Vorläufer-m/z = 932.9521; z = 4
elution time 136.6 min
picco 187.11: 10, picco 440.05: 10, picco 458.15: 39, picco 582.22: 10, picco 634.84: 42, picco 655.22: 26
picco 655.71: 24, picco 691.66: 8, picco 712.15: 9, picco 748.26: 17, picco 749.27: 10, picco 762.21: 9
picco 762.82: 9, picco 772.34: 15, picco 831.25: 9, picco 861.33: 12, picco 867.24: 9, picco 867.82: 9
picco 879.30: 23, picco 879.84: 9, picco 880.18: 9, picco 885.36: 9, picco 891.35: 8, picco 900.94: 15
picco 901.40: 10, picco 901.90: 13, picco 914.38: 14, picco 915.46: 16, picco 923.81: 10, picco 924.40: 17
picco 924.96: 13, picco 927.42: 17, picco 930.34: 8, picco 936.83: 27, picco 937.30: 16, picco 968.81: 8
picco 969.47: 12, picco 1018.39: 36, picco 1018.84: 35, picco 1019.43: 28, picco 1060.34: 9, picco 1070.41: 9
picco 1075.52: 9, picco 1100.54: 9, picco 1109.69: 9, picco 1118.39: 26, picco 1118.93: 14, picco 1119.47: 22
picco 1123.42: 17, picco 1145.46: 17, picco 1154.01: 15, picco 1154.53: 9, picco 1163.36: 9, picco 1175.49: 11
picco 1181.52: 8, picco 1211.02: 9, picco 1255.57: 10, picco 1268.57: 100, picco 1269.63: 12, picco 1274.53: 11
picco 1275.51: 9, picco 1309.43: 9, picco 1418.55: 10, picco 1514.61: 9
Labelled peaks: 1255.57 y10, 1514.61 y12 +C(+57.02)V, 936.83 y16²⁺, 1018.39 y17²⁺ +Y, 1075.52 y18²⁺ +L, 1118.93 y19²⁺ +S, 1154.01 y20²⁺ +A, 1211.02 y21²⁺ +L, 187.11 b2 +SV, 879.30 b8, 1309.43 b11 +PWM(+15.99), 655.22 b11²⁺, 712.15 b12²⁺ +L, 1109.69 y19-H2O²⁺, 861.33 b8-H2O
Sequences that fit:
1. SVDLHPTEPWM(+15.99)LASLYN(+0.98)GSVC(+57.02)VWNHETQTLVK (confidence 45%)
2. SVDLHPTEPWM(+15.99)LASLYNGSVC(+57.02)VWN(+0.98)HETQTLVK (confidence 10%)
The fragments leave the site open.
Precursor neutral mass: 3727.779 Da

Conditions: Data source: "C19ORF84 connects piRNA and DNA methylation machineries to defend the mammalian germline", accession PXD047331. The sample material stems from Mus musculus. Enzyme: trypsin. The peptide ions were fragmented by HCD; the mass spectrometer was Orbitrap Fusion Lumos. Expect fragment mass errors of up to 0.5 m/z.